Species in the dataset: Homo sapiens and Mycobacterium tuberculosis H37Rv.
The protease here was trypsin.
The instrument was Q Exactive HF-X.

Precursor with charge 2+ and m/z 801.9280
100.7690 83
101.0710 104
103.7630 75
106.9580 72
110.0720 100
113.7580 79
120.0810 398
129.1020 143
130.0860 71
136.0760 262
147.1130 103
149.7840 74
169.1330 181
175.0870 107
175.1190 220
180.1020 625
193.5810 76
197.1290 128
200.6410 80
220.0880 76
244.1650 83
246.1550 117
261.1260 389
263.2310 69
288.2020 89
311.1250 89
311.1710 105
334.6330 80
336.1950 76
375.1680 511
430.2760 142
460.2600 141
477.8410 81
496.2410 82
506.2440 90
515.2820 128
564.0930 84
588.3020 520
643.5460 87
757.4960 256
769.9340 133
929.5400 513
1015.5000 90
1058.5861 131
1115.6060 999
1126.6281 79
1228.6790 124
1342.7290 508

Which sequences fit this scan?
- LM(+15.99)NLGEGDTLLAIAR: 99%

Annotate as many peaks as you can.
175.12: y1; 197.13: b2-CH4SO; 246.16: y2; 261.13: b2; 311.17: b3-CH4SO; 375.17: b3; 430.28: y4; 757.50: y7; 769.93: p-CH4SO^2; 929.54: y9; 1058.59: y10; 1115.61: y11; 1228.68: y12; 1342.73: y13

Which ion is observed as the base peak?
The ion observed at m/z 1115.6060 is y11. It represents the last 11 residues (GEGDTLLAIAR), charge 1+.

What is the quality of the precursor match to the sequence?
m/z (calc) = 801.9296; error = -2.0 ppm.